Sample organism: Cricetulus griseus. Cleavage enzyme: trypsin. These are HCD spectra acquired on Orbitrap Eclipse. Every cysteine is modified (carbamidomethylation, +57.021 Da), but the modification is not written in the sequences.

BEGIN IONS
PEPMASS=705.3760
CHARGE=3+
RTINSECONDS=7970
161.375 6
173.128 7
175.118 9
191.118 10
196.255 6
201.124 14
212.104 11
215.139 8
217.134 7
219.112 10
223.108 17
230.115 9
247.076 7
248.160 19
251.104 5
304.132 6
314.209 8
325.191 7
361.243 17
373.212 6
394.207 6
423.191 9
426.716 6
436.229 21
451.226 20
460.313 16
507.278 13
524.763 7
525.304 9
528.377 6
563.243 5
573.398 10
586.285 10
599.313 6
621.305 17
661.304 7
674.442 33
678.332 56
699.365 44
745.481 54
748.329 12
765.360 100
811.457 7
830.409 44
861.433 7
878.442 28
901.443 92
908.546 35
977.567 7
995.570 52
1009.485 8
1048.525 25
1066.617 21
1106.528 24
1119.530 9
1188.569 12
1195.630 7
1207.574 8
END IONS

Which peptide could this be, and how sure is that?
KDNEVLMAFASYATIVLTK
Confidence in the match: 0.99

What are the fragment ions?
901.443 is b8, 745.481 is y7, 995.570 is y9, 830.409 is b7, 699.365 is b6, 908.546 is y8, 674.442 is y6, 1048.525 is b9, 1066.617 is y10, 451.226 is b8++, 248.160 is y2, 361.243 is y3, 223.108 is internal-SY-CO, 460.313 is y4, 1188.569 is b11-H2O, 191.118 is internal-AF-CO, 219.112 is internal-AF, 573.398 is y5, 586.285 is b5, 1119.530 is b10, 525.304 is y10-NH3++, 215.139 is internal-TI, 314.209 is internal-TIV, 977.567 is y9-H2O, 524.763 is b9++, 251.104 is internal-SY

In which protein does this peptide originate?
Microsomal glutathione S-transferase 1 (H671_8g19410, A0A061HWY0), residues 99 to 117 (not unique: other genes encoding it, 1).

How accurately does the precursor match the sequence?
Calculation gives m/z 705.3783, hence an error of -3.2 ppm.

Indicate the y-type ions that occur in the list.
y2, y3, y4, y5, y6, y7, y8, y9 and y10.

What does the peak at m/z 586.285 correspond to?
Assignment for m/z 586.285: b5, i.e. the first 5 residues (KDNEV), charge 1+.